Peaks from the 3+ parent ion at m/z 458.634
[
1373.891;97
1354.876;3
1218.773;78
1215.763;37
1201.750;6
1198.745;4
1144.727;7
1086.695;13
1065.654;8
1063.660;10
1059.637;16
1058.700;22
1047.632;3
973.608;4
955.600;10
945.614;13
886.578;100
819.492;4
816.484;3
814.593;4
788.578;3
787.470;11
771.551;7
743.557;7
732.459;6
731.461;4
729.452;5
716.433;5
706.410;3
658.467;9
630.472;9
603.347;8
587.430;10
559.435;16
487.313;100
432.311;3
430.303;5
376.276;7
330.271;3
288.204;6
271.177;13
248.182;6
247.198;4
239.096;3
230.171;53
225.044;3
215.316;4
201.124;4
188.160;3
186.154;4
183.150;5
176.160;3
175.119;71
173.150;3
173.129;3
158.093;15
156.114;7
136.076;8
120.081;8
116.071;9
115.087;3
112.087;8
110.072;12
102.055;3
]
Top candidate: (tmt)-K(tmt)ALDSILR (prob. 99%)
Chemical formula: C56[13C]8H114N14[15N]2O16
Monoisotopic mass: 1372.8808 Da
Matched intensity: 67%
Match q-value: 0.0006
Protein match: Protein furry homolog-like (FRYL, O94915)
Location: 513-520
Stretches of unproven order: none
Fragment assignments:
m/z 112.087: imm. R-NH3
m/z 158.093: y1-NH3
m/z 173.129: int SI-CO
m/z 175.119: y1
m/z 201.124: int SI
m/z 230.171: whole tag
m/z 271.177: y2-NH3
m/z 288.204: y2
m/z 487.313: b5^2
m/z 559.435: a1
m/z 587.430: b1
m/z 603.347: y5
m/z 630.472: a2
m/z 658.467: b2
m/z 716.433: y6
m/z 743.557: a3
m/z 771.551: b3
m/z 787.470: y7
m/z 886.578: b4
m/z 945.614: a5
m/z 955.600: b5-H2O
m/z 973.608: b5
m/z 1058.700: a6
m/z 1086.695: b6
m/z 1373.891: parent

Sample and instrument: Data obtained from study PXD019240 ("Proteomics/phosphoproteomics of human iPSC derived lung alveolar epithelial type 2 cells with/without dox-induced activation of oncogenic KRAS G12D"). The sample material stems from Homo sapiens. Experimental condition: strain: iPSC line with NKX2-1 GFP and SFTPC tdTomato reporters; material: iPSC-derived alveolar epithelial type 2 cells; genotype: doxycycline-inducible KRAS G12D in AAVS1; extract: whole proteome; tmt mix: doxycycline vs vehicle. Protein cleavage by trypsin. MS used: Q Exactive HF-X. Fragments with a clear isotope pattern were recalculated as singly charged ions.